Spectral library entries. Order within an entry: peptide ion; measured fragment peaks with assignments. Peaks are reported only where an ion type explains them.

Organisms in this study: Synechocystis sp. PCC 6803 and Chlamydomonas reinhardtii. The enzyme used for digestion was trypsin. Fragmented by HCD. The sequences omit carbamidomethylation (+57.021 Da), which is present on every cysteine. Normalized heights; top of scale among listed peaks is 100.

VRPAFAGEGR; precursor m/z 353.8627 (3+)
x=120.081; i=100; ann=b2-17^2
x=418.203; i=86; ann=y4
x=571.333; i=67; ann=b5
x=424.265; i=66; ann=b4
x=489.240; i=55; ann=y5
x=232.140; i=51; ann=y2
x=543.339; i=50; ann=a5
x=239.150; i=34; ann=b2-17
x=396.272; i=18; ann=a4
x=361.184; i=18; ann=y3
x=215.114; i=16; ann=y2-17
x=256.176; i=13; ann=b2
x=158.092; i=12; ann=y1-17
Confidence in the match: 0.99

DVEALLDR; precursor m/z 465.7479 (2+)
x=187.108; i=100; ann=a2
x=716.394; i=83; ann=y6
x=587.351; i=47; ann=y5
x=215.102; i=30; ann=b2
x=175.119; i=26; ann=y1
x=516.315; i=26; ann=y4
x=290.146; i=23; ann=y2
x=403.229; i=22; ann=y3
Confidence in the match: 0.99

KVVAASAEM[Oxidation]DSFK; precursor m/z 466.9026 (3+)
x=147.112; i=100; ann=y1
x=772.316; i=100; ann=y6
x=129.102; i=68; ann=y1-18
x=398.277; i=66; ann=b4
x=556.346; i=61; ann=b6
x=708.314; i=56; ann=y6-64
x=120.080; i=50; ann=F immonium
x=469.312; i=47; ann=b5
x=496.240; i=46; ann=y4
x=130.086; i=42; ann=y1-17
Confidence in the match: 0.99

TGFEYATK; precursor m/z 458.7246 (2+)
x=120.080; i=100; ann=F immonium
x=815.391; i=62; ann=y7
x=129.102; i=47; ann=y1-18
x=482.258; i=43; ann=y4
x=248.160; i=42; ann=y2
x=611.304; i=41; ann=y5
x=159.076; i=39; ann=b2
x=131.081; i=39; ann=a2
x=758.366; i=30; ann=y6
x=319.196; i=26; ann=y3
x=147.113; i=14; ann=y1
Confidence in the match: 0.99

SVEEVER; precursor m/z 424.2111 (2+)
x=159.113; i=100; ann=a2
x=661.314; i=33; ann=y5
x=187.107; i=15; ann=b2
x=175.119; i=13; ann=y1
x=532.272; i=11; ann=y4
x=403.229; i=10; ann=y3
x=643.301; i=6; ann=y5-18
Confidence in the match: 0.90

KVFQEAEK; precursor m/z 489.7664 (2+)
x=129.102; i=100; ann=y1-18
x=751.362; i=87; ann=y6
x=850.431; i=42; ann=y7
x=147.113; i=28; ann=y1
x=604.290; i=15; ann=y5
x=130.087; i=15; ann=y1-17
x=347.193; i=13; ann=y3
x=120.080; i=12; ann=F immonium
Confidence in the match: 0.99